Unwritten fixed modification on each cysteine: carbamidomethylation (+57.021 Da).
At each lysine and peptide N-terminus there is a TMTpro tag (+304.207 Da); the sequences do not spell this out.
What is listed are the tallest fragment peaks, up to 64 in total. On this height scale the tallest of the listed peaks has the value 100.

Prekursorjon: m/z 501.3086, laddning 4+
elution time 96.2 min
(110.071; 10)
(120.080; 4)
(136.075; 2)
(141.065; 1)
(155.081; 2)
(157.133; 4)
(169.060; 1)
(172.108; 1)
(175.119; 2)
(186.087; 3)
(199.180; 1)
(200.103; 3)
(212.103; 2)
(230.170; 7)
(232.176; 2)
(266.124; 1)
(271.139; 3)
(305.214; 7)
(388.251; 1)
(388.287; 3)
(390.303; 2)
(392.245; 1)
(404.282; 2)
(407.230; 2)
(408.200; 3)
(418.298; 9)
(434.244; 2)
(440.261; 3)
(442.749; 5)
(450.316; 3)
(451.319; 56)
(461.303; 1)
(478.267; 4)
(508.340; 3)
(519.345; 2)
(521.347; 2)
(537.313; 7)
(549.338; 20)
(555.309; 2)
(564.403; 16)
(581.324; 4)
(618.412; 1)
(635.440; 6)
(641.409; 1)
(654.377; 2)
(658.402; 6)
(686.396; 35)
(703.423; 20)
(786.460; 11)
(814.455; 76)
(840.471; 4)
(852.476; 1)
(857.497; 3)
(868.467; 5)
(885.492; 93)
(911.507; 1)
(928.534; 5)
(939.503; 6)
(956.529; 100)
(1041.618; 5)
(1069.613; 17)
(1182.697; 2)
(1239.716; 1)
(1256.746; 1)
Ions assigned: 451.319 = y1 +K, 564.403 = y2 +L, 635.440 = y3 +A, 418.298 = b1 +L, 549.338 = b2 +M, 686.396 = b3 +H, 814.455 = b4 +Q, 885.492 = b5 +A, 956.529 = b6 +A, 1069.613 = b7 +L, 1182.697 = b8 +L, 1239.716 = b9 +G, 618.412 = y3-NH3, 868.467 = b5-NH3, 434.244 = b5-H2O(2+), 939.503 = b6-NH3, 390.303 = a1, 521.347 = a2, 658.402 = a3, 786.460 = a4, 857.497 = a5, 928.534 = a6, 1041.618 = a7, 172.108 = internal QA-CO, 186.087 = internal GQ, 200.103 = internal QA, 266.124 = internal HQ, 271.139 = internal QAA, 408.200 = internal HQAA, 110.071 = immonium H, 305.214 = whole tag
Peptide: LMHQAALLGQALK (99%)
Chemical formula: C78[13C]14H158N20[15N]4O22S
Monoisotopic mass: 2001.2054 Da
Precursor error: -0.1 ppm
Backbone bonds with an ion: 12 of 12
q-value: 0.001
Protein: Thioredoxin reductase 1, cytoplasmic (Txnrd1, Q9JMH6)
Observed mass: 2001.205 Da
Order taken from the database: none

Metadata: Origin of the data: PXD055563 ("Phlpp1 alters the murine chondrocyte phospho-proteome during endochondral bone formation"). Origin (species): Mus musculus. Conditions of this sample: material: chondrocytes; extract: total protein (unenriched); fraction: 12. The peptides come from proteins digested with trypsin. Which instrument? Orbitrap Fusion Lumos.